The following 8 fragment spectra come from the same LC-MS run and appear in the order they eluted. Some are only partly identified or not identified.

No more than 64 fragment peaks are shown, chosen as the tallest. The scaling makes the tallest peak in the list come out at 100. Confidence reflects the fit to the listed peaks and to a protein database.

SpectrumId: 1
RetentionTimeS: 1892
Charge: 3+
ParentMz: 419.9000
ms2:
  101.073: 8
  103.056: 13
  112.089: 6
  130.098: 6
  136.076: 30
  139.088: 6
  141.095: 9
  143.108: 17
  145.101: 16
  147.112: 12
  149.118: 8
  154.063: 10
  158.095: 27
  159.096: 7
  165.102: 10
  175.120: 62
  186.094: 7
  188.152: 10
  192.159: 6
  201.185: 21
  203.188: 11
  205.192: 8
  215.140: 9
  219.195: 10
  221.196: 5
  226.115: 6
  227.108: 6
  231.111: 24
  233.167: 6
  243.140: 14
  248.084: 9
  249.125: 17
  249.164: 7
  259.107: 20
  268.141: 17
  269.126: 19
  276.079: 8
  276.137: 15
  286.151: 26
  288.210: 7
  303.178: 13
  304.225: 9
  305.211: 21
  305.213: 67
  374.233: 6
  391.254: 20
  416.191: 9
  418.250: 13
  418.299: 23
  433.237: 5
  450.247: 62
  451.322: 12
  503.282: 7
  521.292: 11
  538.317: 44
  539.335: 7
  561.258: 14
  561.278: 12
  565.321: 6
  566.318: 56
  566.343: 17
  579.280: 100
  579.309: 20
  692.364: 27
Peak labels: y1 +R 175.120, y2 +Q 303.178, y3 +F 450.247, y4 +E 579.280, y5 +L 692.364, b2 +(+304.21)-NF 566.318, y1-17 158.095, y2-17 286.151, y4-18 561.278, a1 391.254, whole tag 305.211, y1-17 isotope 159.096
Peptide call: (+304.21)-NFLEFQR
Assignment confidence: secure
Elemental formula: C51[13C]7H88N15[15N]O15; Calculated monoisotopic mass: 1256.6820 Da; Mass error: -3.1 ppm

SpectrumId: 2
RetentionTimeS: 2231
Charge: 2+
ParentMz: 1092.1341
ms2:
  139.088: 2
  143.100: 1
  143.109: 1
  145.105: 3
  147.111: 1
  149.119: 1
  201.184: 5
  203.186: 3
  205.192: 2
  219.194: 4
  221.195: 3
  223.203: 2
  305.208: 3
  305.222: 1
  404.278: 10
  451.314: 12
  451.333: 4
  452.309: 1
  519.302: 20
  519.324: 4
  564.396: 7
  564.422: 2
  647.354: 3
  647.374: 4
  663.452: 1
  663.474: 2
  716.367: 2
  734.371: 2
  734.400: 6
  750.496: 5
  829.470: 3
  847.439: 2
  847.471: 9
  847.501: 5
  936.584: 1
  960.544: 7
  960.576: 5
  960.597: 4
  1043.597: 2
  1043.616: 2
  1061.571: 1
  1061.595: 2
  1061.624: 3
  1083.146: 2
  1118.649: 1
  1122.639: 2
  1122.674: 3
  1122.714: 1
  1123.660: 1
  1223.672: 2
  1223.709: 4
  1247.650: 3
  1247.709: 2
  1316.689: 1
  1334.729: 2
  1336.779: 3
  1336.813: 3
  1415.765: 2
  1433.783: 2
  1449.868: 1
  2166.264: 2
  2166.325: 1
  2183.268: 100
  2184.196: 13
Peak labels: y1 +K(+304.21) 451.314, y2 +I 564.396, y3 +V 663.474, y4 +S 750.496, y6 +SV 936.584, y8 +GE 1122.674, y9 +T 1223.709, y10 +L 1336.813, y11 +I 1449.868, b1 +(+304.21)-V 404.278, b2 +D 519.302, b3 +Q 647.374, b4 +S 734.400, b5 +I 847.471, b6 +L 960.576, b7 +T 1061.624, b8 +G 1118.649, b10 +ES 1334.729, b11 +V 1433.783, b5-18 829.470, b7-18 1043.597, b10-18 1316.689, b11-18 1415.765, precursor-18^2 1083.146, precursor 2183.268
Peptide call: (+304.21)-VDQSILTGESVSVIK(+304.21)
Assignment confidence: secure
Elemental formula: C82[13C]14H167N23[15N]2O31; Calculated monoisotopic mass: 2182.2670 Da; Mass error: -6.1 ppm

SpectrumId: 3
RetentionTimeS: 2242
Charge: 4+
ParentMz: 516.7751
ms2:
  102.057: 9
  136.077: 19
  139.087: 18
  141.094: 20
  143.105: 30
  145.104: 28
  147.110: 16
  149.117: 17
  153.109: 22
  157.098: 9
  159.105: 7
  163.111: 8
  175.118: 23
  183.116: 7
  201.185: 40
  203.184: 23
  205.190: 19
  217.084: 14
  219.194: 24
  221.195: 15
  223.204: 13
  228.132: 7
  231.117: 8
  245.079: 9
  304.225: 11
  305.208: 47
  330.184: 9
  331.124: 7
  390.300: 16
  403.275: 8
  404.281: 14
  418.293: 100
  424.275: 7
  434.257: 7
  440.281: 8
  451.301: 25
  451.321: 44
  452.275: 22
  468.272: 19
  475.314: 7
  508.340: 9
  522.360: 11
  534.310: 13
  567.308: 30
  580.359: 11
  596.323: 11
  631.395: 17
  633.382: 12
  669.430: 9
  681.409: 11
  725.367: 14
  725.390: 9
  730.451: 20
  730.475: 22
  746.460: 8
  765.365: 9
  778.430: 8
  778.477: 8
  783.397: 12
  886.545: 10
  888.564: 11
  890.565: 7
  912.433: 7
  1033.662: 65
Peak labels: y1 +K(+304.21) 451.321, y2 +E 580.359, y3 +T 681.409, y4 +P 778.477, b1 +(+304.21)-F 452.275, b2 +D 567.308, b4 +TD 783.397, b5 +E 912.433, b4-18 765.365, Imm-E 102.057
Peptide call: (+304.21)-FDTDELNFPTEK(+304.21)
Assignment confidence: probable
Elemental formula: C79[13C]14H142N20[15N]2O30; Calculated monoisotopic mass: 2063.0673 Da; Mass error: +2.0 ppm

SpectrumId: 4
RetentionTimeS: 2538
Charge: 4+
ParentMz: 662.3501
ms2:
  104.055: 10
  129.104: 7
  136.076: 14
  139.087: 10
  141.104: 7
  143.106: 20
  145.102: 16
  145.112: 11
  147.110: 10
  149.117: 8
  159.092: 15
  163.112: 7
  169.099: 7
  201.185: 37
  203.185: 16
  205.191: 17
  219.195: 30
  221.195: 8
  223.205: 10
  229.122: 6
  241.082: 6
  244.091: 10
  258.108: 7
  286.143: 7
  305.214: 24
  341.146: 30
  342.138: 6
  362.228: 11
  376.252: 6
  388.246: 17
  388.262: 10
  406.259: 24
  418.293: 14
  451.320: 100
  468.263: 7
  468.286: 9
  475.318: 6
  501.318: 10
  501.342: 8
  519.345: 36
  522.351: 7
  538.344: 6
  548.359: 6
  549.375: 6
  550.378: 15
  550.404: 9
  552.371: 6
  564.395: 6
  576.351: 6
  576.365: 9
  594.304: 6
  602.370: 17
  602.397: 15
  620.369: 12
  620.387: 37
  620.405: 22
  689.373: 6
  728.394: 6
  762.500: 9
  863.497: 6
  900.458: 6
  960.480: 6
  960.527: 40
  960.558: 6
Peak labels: y1 +K(+304.21) 451.320, y2 +V 550.378, b1 +(+304.21)-T 406.259, b2 +L 519.345, b3 +T 620.387, b7 960.527, b2-18 501.342, b3-18 602.370, int AGD 244.091, int PAGD 341.146, Imm-M 104.055
Peptide call: (+304.21)-TLTPAGDLQETFSGMDQVK(+304.21)
Assignment confidence: probable
Elemental formula: C101[13C]14H188N28[15N]2O38S; Calculated monoisotopic mass: 2645.3832 Da; Mass error: -4.5 ppm

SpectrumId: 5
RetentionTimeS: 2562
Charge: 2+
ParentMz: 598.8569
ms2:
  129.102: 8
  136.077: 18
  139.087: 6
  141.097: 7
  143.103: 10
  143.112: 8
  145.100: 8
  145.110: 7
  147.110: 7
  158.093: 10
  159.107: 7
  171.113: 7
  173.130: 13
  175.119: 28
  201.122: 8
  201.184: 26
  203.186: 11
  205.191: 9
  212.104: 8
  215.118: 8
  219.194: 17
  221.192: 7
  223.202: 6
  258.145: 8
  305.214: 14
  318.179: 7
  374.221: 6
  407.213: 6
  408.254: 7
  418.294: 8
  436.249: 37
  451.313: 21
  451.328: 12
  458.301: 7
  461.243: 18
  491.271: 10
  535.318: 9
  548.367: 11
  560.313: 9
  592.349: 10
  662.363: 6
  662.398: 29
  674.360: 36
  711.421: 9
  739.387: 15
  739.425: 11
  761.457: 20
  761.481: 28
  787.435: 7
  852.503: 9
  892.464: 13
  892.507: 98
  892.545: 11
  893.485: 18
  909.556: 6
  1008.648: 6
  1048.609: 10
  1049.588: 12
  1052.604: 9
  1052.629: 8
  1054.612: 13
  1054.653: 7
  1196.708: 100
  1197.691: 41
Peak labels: y1 +R 175.119, y4 +IIG 458.301, y6 +GF 662.398, y7 +V 761.457, b1 +(+304.21)-M 436.249, b2 +V 535.318, b3 +G 592.349, b4 +F 739.425, b5 +I 852.503, y1-17 158.093, y2-17 215.118, a1 408.254, precursor 1196.708, whole tag 305.214
Peptide call: (+304.21)-MVGFIIGR
Assignment confidence: secure
Elemental formula: C48[13C]7H93N14[15N]O12S; Calculated monoisotopic mass: 1195.7054 Da; Mass error: -5.1 ppm

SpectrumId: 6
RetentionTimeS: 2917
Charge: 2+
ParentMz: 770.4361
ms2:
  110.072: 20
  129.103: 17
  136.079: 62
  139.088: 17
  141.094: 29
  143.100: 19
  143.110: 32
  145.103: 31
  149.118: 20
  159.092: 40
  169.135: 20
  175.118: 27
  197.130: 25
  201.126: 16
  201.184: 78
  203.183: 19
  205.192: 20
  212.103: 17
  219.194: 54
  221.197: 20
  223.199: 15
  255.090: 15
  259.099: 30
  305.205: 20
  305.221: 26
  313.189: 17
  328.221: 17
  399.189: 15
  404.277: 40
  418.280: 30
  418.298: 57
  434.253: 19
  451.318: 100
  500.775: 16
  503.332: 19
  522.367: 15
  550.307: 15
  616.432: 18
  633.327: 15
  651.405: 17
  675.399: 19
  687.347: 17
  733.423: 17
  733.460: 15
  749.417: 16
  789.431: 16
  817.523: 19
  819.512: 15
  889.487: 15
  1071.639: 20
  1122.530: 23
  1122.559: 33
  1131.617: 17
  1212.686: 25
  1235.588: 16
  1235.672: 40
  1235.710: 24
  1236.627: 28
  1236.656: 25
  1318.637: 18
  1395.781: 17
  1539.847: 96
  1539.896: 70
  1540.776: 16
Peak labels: y1 +R 175.118, y6 749.417, y9 +MNQ 1122.559, b1 +(+304.21)-I 418.298, y5-17 633.327
Peptide call: (+304.21)-IMNQVFQSLR
Assignment confidence: uncertain

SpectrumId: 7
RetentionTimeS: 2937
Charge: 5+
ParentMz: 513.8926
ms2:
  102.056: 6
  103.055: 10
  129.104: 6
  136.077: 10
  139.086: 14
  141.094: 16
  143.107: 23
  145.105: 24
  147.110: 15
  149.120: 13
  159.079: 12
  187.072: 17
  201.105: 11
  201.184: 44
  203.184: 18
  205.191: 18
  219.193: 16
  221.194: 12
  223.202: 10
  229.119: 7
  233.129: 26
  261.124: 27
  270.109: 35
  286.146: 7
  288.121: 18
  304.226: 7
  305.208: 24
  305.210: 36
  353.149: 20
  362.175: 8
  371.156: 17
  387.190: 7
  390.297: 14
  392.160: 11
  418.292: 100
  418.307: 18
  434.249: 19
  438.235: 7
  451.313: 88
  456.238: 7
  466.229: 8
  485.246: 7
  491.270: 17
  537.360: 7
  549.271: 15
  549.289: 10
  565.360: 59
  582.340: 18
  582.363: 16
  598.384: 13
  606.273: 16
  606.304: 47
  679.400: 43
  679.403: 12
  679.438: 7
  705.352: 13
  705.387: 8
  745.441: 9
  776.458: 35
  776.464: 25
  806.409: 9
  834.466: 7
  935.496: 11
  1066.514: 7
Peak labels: y1 +K(+304.21) 451.313, y2 +M 582.363, y3 +P 679.403, y4 +P 776.464, b1 +(+304.21)-I 418.292, b2 +F 565.360, b5 +PGD 834.466, b6 +T 935.496, a1 390.297, a2 537.360, int PGDT 371.156, whole tag 305.210
Peptide call: (+304.21)-IFPGDTILETGEVIPPMK(+304.21)
Assignment confidence: probable
Elemental formula: C104[13C]14H193N25[15N]2O33S; Calculated monoisotopic mass: 2564.4385 Da; Mass error: -4.6 ppm

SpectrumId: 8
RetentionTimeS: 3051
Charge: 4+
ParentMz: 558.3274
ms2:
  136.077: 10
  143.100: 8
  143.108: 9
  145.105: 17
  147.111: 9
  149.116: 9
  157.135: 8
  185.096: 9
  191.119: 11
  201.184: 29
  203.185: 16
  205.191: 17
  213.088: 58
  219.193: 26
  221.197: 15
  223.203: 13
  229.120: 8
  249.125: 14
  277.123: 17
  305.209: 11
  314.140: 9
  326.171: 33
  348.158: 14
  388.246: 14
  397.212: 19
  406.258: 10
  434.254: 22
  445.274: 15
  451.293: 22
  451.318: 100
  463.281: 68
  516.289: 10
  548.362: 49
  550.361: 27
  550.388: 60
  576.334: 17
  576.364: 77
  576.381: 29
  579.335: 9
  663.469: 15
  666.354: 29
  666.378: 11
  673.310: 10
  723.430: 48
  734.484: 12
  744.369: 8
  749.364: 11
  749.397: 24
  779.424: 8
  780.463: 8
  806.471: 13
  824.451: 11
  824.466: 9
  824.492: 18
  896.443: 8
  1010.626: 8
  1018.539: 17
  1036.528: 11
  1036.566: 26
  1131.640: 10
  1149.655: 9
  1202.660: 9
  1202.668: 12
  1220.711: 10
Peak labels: y1 +K(+304.21) 451.318, y2 +V 550.388, y3 +I 663.469, y6 +FEA 1010.626, b1 +(+304.21)-T 406.258, b2 +G 463.281, b3 +L 576.364, b4 +F 723.430, b5 +T 824.492, b7 +PD 1036.566, b8 +L 1149.655, b2-18 445.274, b5-18 806.471, b7-18 1018.539, b8-18 1131.640, b9-18 1202.668, a3 548.362, int PD 213.088, int DL 229.120, int FT 249.125, int PDL 326.171, int AFE 348.158
Peptide call: (+304.21)-TGLFTPDLAFEAIVK(+304.21)
Assignment confidence: secure
Elemental formula: C91[13C]14H168N22[15N]2O28; Calculated monoisotopic mass: 2229.2870 Da; Mass error: -2.9 ppm

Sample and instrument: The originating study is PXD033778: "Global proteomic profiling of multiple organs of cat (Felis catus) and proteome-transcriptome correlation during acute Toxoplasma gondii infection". Organism: Felis catus. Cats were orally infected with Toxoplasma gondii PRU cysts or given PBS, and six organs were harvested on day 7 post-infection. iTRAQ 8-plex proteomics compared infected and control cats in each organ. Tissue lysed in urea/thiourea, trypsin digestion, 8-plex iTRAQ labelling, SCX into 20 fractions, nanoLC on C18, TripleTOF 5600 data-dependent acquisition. Sample conditions: time: 7 days post-infection. Cleaved with trypsin. Mass spectrometer: TripleTOF 5600.